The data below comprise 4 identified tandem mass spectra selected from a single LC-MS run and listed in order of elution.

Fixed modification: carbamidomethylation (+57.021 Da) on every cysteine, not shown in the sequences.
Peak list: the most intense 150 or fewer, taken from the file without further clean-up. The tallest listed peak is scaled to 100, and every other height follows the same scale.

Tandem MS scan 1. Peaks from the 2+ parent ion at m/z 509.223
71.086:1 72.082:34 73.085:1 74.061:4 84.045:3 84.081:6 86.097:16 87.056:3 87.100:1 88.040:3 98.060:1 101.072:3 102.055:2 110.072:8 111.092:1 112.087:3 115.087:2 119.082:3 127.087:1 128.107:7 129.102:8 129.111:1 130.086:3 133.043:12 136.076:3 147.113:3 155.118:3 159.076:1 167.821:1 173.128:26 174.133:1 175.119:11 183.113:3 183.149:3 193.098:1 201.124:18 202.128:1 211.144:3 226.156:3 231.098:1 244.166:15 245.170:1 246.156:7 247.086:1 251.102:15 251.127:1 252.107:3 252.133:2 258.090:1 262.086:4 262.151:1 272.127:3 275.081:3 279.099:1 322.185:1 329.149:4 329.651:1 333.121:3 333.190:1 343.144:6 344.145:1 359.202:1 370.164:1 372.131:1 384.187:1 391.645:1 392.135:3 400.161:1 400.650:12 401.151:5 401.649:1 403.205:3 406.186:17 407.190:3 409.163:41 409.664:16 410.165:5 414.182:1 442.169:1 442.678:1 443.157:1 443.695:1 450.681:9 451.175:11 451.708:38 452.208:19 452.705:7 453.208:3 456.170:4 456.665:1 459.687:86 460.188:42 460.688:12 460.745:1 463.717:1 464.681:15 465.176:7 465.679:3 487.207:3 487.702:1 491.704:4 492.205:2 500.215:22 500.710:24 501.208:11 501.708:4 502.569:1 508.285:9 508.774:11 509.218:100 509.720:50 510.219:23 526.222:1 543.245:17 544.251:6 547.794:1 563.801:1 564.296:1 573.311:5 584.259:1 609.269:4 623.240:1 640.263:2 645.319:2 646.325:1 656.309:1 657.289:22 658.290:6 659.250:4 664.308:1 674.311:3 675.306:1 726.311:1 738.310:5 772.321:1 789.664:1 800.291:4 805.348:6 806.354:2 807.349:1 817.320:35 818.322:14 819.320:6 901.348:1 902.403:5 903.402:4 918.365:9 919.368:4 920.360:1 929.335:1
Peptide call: VTCNHCAR (0.99)
PTMs: only the fixed ones
Chemical formula: C38H64N16O13S2
Calculated mass: 1016.4280 Da
Matched intensity: 70%
Neutral mass: 1016.431 Da
Fragment annotation: 72.082 = imm V | 73.085 = imm V 13C | 74.061 = imm T | 87.056 = imm N | 110.072 = imm H | 112.087 = imm R-NH3 | 133.043 = imm C(cam) | 173.128 = a2 | 174.133 = a2 13C | 175.119 = y1 | 183.113 = b2-H2O | 201.124 = b2 | 202.128 = b2 13C | 246.156 = y2 | 247.086 = internal-CN-CO | 252.107 = internal-NH | 262.086 = internal-TC | 272.127 = y4++ | 275.081 = internal-CN | 329.149 = y5++ | 329.651 = y5++ 13C | 343.144 = b3-H2O | 344.145 = b3-H2O 13C | 400.650 = y6-NH3++ | 401.151 = y6-NH3++ 13C | 401.649 = y6-NH3++ 13C2 | 406.186 = y3 | 407.190 = y3 13C | 409.163 = y6++ | 409.664 = y6++ 13C | 410.165 = y6++ 13C2 | 450.681 = y7-H2O++ | 451.175 = y7-NH3++ | 459.687 = y7++ | 460.188 = y7++ 13C | 460.688 = y7++ 13C2 | 500.215 = precursor-H2O++ | 500.710 = precursor-NH3++ | 501.208 = precursor-NH3++ 13C | 501.708 = precursor-NH3++ 13C2 | 509.218 = precursor++ | 509.720 = precursor++ 13C | 510.219 = precursor++ 13C2 | 526.222 = y4-NH3 | 543.245 = y4 | 544.251 = y4 13C | 640.263 = y5-NH3 | 657.289 = y5 | 658.290 = y5 13C | 800.291 = y6-NH3 | 817.320 = y6 | 818.322 = y6 13C | 819.320 = y6 13C2 | 901.348 = y7-NH3 | 918.365 = y7 | 919.368 = y7 13C

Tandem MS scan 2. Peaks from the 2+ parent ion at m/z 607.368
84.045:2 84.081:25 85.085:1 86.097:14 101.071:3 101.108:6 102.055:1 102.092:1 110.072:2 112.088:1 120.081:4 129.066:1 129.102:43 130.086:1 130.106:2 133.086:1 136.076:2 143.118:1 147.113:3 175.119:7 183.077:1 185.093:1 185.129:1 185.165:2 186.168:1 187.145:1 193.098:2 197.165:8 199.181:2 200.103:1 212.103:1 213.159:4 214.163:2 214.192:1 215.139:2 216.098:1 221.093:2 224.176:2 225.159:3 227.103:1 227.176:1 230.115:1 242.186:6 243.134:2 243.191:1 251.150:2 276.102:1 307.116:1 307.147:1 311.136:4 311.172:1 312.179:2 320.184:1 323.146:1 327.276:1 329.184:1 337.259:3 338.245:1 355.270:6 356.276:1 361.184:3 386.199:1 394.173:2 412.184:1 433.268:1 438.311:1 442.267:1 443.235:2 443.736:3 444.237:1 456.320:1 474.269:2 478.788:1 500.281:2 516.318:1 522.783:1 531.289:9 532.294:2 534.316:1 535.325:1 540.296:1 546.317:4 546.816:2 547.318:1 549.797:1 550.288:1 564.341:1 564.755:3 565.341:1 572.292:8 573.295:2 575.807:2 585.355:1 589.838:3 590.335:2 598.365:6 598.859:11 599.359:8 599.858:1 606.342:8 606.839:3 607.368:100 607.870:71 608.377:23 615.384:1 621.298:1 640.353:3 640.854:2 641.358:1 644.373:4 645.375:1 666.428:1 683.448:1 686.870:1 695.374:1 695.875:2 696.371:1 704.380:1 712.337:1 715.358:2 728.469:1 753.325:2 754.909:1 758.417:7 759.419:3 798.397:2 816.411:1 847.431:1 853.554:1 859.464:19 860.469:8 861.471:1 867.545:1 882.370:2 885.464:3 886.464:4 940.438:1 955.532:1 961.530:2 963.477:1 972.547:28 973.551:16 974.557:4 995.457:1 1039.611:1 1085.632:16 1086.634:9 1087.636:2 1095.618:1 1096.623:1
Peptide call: KLLTNLGLGER (0.99)
PTMs: none
Chemical formula: C53H96N16O16
Calculated mass: 1212.7190 Da
Matched intensity: 69%
Neutral mass: 1212.721 Da
Fragment annotation: 84.045 = imm E-H2O | 84.081 = imm K-NH3 | 85.085 = imm K-NH3 13C | 86.097 = imm L/I | 101.108 = a1 | 102.055 = imm E | 112.088 = imm R-NH3 | 175.119 = y1 | 187.145 = internal-LT-CO | 199.181 = internal-LL-CO | 214.192 = a2 | 215.139 = internal-LT | 216.098 = internal-TN | 224.176 = b2-H2O | 225.159 = b2-NH3 | 227.176 = internal-LL | 242.186 = b2 | 243.191 = b2 13C | 311.172 = internal-LTN-H2O | 327.276 = a3 | 329.184 = internal-LTN | 337.259 = b3-H2O | 338.245 = b3-NH3 | 355.270 = b3 | 356.276 = b3 13C | 361.184 = y3 | 438.311 = b4-H2O | 442.267 = internal-LLTN | 456.320 = b4 | 474.269 = y4 | 531.289 = y5 | 532.294 = y5 13C | 534.316 = y10-H2O++ | 598.365 = precursor-H2O++ | 598.859 = precursor-NH3++ | 599.359 = precursor-NH3++ 13C | 599.858 = precursor-NH3++ 13C2 | 607.368 = precursor++ | 607.870 = precursor++ 13C | 608.377 = precursor++ 13C2 | 644.373 = y6 | 645.375 = y6 13C | 683.448 = b6 | 758.417 = y7 | 759.419 = y7 13C | 853.554 = b8 | 859.464 = y8 | 860.469 = y8 13C | 861.471 = y8 13C2 | 972.547 = y9 | 973.551 = y9 13C | 974.557 = y9 13C2 | 1039.611 = b10 | 1085.632 = y10 | 1086.634 = y10 13C | 1087.636 = y10 13C2

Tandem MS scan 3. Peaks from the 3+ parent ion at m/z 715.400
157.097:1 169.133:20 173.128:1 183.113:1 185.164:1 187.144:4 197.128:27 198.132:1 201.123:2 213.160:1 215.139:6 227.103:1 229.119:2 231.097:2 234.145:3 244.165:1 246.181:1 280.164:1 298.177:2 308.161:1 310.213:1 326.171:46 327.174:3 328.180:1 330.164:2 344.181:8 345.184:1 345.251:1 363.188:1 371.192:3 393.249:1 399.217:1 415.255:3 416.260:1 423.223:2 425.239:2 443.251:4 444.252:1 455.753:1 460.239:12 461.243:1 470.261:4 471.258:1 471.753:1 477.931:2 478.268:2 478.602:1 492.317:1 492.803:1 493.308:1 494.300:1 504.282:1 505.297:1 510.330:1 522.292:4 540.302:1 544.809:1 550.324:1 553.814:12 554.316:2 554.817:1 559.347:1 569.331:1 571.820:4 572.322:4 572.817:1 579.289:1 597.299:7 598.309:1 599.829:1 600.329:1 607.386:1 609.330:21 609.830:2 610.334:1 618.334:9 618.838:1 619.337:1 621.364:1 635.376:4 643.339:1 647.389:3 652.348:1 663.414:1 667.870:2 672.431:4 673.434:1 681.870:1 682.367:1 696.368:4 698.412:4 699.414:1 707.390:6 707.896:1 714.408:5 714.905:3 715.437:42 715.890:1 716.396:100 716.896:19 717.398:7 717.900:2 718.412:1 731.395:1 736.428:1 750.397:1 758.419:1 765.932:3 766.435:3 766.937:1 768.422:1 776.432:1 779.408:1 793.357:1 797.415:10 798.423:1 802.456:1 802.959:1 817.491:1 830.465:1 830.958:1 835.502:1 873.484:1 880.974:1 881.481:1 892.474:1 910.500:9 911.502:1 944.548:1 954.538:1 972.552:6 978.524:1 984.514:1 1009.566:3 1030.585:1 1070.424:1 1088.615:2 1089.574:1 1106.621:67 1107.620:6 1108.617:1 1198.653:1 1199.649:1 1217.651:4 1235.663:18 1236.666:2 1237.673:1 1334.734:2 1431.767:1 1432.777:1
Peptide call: [Carbamyl]-VKLTEVPVEPVLTVHPESK (0.90)
PTMs: carbamylation on the N-terminus
Chemical formula: C97H162N24O30
Calculated mass: 2143.1889 Da
Matched intensity: 58%
Neutral mass: 2143.178 Da
Fragment annotation: 169.133 = internal-VP-CO | 173.128 = internal-TV-CO | 183.113 = internal-TV-H2O | 185.164 = internal-VL-CO | 187.144 = internal-LT-CO | 197.128 = internal-VP | 198.132 = internal-VP 13C | 201.123 = internal-TV | 213.160 = internal-VL | 215.139 = internal-LT | 227.103 = internal-EP | 229.119 = internal-EV | 231.097 = internal-TE | 234.145 = y2 | 308.161 = internal-EVP-H2O | 310.213 = internal-PVL | 326.171 = internal-EVP | 327.174 = internal-EVP 13C | 328.180 = internal-EVP 13C2 | 330.164 = internal-TEV | 344.181 = internal-LTE | 345.184 = internal-LTE 13C | 363.188 = y3 | 423.223 = internal-PVEP | 425.239 = internal-EVPV | 443.251 = internal-LTEV | 444.252 = internal-LTEV 13C | 455.753 = y8++ | 460.239 = y4 | 461.243 = y4 13C | 510.330 = internal-PVLTV | 522.292 = internal-PVEPV | 544.809 = y10-H2O++ | 553.814 = y10++ | 554.316 = y10++ 13C | 554.817 = y10++ 13C2 | 579.289 = y5-H2O | 597.299 = y5 | 609.330 = y11-H2O++ | 609.830 = y11-H2O++ 13C | 610.334 = y11-H2O++ 13C2 | 618.334 = y11++ | 618.838 = y11++ 13C | 619.337 = y11++ 13C2 | 635.376 = internal-PVEPVL | 647.389 = internal-PVLTVH | 667.870 = y12++ | 696.368 = y6 | 707.390 = y13-H2O++ | 707.896 = y13-H2O++ 13C | 765.932 = y14++ | 766.435 = y14++ 13C | 766.937 = y14++ 13C2 | 779.408 = y7-H2O | 797.415 = y7 | 798.423 = y7 13C | 880.974 = y16++ | 910.500 = y8 | 911.502 = y8 13C | 1009.566 = y9 | 1088.615 = y10-H2O | 1106.621 = y10 | 1107.620 = y10 13C | 1108.617 = y10 13C2 | 1217.651 = y11-H2O | 1235.663 = y11 | 1236.666 = y11 13C | 1237.673 = y11 13C2 | 1334.734 = y12

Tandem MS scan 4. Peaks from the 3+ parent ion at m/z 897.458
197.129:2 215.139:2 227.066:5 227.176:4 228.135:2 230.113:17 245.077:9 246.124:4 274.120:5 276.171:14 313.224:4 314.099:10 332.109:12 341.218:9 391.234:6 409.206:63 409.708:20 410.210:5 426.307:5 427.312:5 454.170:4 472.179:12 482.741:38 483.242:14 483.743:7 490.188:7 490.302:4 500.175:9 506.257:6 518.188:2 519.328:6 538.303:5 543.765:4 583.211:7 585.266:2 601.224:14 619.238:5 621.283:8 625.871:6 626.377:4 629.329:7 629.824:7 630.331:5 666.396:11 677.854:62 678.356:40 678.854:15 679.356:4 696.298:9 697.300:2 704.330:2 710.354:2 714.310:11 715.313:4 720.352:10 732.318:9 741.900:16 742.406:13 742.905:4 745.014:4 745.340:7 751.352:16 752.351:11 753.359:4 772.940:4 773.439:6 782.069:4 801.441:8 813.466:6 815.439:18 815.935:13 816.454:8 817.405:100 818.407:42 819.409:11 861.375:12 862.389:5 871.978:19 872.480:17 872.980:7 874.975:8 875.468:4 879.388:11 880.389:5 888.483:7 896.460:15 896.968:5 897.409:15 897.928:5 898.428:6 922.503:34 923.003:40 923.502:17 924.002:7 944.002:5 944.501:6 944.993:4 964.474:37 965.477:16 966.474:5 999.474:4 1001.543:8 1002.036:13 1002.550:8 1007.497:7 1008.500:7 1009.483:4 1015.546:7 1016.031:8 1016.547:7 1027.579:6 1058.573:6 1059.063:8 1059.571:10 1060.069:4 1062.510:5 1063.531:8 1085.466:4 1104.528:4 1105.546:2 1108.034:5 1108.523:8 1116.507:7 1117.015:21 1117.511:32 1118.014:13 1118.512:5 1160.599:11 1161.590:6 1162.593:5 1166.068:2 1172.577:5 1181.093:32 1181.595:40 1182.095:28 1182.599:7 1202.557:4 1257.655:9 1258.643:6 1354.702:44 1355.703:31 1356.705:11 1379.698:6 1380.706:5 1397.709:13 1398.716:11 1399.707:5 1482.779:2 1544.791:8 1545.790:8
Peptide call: [Carbamyl]-ASKEDSWTLFKPPPVFPVDNSSAK (0.95)
PTMs: carbamylation on the N-terminus
Chemical formula: C123H184N30O38
Calculated mass: 2689.3388 Da
Matched intensity: 62%
Neutral mass: 2689.352 Da
Fragment annotation: 197.129 = internal-PV | 215.139 = internal-TL | 227.066 = internal-ED-H2O | 230.113 = b4++ | 245.077 = internal-ED | 246.124 = internal-SW-CO | 274.120 = internal-SW | 276.171 = internal-FK | 314.099 = internal-EDS-H2O | 332.109 = internal-EDS | 391.234 = internal-PPPV | 409.206 = y8++ | 409.708 = y8++ 13C | 410.210 = y8++ 13C2 | 482.741 = y9++ | 483.242 = y9++ 13C | 483.743 = y9++ 13C2 | 490.302 = internal-TLFK | 506.257 = y5 | 518.188 = internal-EDSW | 538.303 = internal-PPPVF | 621.283 = y6 | 629.329 = y12++ | 677.854 = y13++ | 678.356 = y13++ 13C | 678.854 = y13++ 13C2 | 679.356 = y13++ 13C3 | 720.352 = y7 | 741.900 = y14++ | 742.406 = y14++ 13C | 742.905 = y14++ 13C2 | 815.439 = y15++ | 815.935 = y15++ 13C | 817.405 = y8 | 818.407 = y8 13C | 819.409 = y8 13C2 | 871.978 = y16++ | 872.480 = y16++ 13C | 872.980 = y16++ 13C2 | 922.503 = y17++ | 923.003 = y17++ 13C | 923.502 = y17++ 13C2 | 924.002 = y17++ 13C3 | 964.474 = y9 | 965.477 = y9 13C | 966.474 = y9 13C2 | 1015.546 = y18++ | 1063.531 = y10 | 1160.599 = y11 | 1172.577 = y21-NH3++ | 1181.093 = y21++ | 1181.595 = y21++ 13C | 1182.095 = y21++ 13C2 | 1182.599 = y21++ 13C3 | 1257.655 = y12 | 1354.702 = y13 | 1355.703 = y13 13C | 1356.705 = y13 13C2

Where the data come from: The sample is from Homo sapiens. Experimental condition: strain: U2OS; treatment: untreated; time: 0 h; extract: His10-SUMO-2 conjugate purification (denaturing). Spectra were acquired by HCD fragmentation.